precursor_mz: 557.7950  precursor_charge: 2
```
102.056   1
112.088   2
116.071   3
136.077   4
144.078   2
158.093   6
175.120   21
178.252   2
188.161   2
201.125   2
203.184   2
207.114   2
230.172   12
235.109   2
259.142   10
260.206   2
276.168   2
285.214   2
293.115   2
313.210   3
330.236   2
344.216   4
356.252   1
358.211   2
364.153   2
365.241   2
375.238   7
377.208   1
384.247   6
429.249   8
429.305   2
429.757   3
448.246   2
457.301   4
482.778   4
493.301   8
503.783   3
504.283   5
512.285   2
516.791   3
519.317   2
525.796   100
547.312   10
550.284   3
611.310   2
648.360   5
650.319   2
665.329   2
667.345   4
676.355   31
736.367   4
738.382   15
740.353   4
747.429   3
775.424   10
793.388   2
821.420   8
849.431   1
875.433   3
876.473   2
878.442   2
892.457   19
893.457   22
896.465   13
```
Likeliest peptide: [TMT6plex]-M[Oxidation]AYEVTR [99%]
Calculated mass: 1113.5691 Da | Precursor mass error: +5.7 ppm | Bonds covered: 6 of 6 | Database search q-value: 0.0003
Assigned peaks: 175.120 is y1, 276.168 is y2, 375.238 is y3, 504.283 is y4, 667.345 is y5, 738.382 is y6, 377.208 is b1, 448.246 is b2, 611.310 is b3, 740.353 is b4, 158.093 is y1-NH3, 259.142 is y2-NH3, 358.211 is y3-NH3, 650.319 is y5-NH3, 384.247 is b2-CH4SO, 547.312 is b3-CH4SO, 676.355 is b4-CH4SO, 775.424 is b5-CH4SO, 821.420 is b5-H2O, 876.473 is b6-CH4SO, 525.796 is precursor-CH4SO++, 364.153 is int AYE, 102.056 is E immonium, 112.088 is R-NH3 immonium, 136.077 is Y immonium, 230.172 is whole tag

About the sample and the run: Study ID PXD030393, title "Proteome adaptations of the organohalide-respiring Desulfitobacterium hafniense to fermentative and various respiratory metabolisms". Species: Desulfitobacterium hafniense DCB-2. The sample: strain: DCB-2; material: cells; extract: OFF-Gel peptide fraction; fraction: 07. The peptides result from digestion with trypsin. Setup: Orbitrap Fusion Lumos, HCD.